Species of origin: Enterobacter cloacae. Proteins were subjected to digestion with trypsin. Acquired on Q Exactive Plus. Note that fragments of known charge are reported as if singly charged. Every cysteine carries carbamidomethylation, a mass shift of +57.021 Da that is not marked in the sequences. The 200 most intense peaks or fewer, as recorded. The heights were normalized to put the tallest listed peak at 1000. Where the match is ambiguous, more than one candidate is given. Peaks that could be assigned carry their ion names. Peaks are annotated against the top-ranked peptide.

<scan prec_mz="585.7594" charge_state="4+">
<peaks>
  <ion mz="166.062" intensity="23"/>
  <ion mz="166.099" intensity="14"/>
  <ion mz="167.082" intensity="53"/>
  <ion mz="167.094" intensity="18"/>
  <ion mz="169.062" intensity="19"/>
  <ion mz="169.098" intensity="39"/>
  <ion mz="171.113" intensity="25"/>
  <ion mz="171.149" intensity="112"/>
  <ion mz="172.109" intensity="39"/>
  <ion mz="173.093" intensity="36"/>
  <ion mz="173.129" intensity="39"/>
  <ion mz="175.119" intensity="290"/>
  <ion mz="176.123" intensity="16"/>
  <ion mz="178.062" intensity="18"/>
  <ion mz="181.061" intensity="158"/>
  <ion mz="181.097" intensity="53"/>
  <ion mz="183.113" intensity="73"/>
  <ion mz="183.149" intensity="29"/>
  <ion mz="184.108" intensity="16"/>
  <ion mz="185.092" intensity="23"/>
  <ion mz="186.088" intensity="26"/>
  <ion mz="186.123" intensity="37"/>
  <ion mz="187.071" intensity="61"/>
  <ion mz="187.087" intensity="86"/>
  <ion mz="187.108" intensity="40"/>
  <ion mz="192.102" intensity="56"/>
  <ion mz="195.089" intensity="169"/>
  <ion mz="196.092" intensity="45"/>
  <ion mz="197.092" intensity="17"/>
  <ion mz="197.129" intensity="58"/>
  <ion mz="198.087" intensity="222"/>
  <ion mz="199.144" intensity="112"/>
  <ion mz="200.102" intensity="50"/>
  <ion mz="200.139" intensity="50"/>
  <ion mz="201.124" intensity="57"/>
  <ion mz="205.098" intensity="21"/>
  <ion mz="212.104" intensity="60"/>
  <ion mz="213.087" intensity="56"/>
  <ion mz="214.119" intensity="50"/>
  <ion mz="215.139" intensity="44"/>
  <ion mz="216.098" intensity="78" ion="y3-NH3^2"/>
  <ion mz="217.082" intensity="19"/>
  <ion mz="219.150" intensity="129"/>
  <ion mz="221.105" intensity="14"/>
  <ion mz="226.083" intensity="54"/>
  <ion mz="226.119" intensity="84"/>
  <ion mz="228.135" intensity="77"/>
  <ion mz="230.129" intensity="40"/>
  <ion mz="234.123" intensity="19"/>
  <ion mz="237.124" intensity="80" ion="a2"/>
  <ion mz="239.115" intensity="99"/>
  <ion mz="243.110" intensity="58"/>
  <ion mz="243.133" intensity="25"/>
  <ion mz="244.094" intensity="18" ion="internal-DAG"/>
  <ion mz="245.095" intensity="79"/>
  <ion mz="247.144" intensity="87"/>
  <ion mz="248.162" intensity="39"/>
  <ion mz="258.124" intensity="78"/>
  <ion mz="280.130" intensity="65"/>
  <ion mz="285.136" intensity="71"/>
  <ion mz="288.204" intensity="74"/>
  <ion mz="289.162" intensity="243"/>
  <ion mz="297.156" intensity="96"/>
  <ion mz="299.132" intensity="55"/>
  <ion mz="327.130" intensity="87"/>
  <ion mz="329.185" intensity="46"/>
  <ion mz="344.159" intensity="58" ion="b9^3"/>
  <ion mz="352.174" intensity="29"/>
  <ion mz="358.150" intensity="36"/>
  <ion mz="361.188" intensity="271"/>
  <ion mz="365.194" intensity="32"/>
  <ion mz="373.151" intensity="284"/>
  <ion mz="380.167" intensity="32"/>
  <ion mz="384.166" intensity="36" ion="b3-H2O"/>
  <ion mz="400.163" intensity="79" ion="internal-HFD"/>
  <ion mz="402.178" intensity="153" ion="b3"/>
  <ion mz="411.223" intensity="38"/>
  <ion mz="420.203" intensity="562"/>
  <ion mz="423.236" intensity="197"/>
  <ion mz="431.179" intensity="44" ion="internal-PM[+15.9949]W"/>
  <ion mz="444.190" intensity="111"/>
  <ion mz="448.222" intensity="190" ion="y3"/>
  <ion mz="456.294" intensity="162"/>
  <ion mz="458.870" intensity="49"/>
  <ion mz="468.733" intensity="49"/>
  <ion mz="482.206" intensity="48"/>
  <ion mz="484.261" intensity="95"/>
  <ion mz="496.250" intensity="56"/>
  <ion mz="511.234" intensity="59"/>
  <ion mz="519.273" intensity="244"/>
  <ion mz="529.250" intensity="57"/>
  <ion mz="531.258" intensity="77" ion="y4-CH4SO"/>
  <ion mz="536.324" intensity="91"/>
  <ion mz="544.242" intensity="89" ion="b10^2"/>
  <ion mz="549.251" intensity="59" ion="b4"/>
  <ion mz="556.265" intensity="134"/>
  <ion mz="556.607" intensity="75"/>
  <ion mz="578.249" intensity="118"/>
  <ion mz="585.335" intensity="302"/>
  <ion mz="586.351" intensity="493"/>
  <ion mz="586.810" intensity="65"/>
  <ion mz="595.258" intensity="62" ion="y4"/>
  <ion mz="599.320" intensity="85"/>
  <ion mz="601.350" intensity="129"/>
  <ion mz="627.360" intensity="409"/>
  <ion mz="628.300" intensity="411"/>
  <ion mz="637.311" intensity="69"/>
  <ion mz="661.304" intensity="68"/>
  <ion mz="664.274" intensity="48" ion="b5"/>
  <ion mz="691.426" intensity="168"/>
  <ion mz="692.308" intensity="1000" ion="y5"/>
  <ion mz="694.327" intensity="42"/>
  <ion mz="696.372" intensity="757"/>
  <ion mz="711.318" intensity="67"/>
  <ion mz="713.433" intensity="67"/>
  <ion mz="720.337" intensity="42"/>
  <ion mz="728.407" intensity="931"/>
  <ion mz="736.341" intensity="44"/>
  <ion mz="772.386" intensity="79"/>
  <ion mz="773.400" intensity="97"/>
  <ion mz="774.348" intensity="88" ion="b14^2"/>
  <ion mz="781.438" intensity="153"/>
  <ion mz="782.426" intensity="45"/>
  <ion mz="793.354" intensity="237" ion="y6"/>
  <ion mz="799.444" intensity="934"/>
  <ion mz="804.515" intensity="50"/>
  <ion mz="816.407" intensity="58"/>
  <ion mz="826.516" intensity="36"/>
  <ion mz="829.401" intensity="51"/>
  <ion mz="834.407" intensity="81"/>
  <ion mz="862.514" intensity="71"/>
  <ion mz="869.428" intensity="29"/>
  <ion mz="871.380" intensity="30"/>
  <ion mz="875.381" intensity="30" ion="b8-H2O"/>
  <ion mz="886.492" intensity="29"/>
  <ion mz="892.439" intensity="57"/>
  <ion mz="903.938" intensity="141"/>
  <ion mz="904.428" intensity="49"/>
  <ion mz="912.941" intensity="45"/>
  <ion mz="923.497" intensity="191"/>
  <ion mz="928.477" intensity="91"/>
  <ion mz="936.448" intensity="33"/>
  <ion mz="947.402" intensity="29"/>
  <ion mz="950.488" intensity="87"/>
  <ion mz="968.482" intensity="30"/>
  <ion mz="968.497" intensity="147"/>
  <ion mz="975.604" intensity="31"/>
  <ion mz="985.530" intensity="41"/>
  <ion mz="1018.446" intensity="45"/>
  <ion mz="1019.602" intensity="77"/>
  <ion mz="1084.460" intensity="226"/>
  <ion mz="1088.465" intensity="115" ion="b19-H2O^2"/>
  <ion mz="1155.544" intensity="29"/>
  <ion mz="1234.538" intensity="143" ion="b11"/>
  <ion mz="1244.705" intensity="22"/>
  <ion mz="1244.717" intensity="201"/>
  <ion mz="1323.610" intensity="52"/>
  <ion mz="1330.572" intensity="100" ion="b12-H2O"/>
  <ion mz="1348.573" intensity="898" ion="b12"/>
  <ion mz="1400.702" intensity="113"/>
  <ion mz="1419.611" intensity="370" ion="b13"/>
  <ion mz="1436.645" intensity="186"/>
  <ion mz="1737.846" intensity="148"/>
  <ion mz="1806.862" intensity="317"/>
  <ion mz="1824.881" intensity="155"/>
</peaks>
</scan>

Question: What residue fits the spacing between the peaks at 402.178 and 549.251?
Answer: The distance between the peaks is 147.073, which fits the residue mass of phenylalanine (F), 147.068.

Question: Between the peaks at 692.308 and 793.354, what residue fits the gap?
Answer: Gap: 101.046 | Match: threonine (T) | Residue mass: 101.048

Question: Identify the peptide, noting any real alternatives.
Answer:
* YTHFDAGTHGFNAQTPM[+15.9949]WDK (confident, 99%)

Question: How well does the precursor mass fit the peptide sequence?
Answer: Calc. m/z 585.7589, error +0.8 ppm.

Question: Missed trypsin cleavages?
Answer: None present.

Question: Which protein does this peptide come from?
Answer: UPF0304 protein HWQ14_12060 (HWQ14_12060, A0A7H8UEU1), residues 117 to 136 (not unique: other genes encoding it, 2).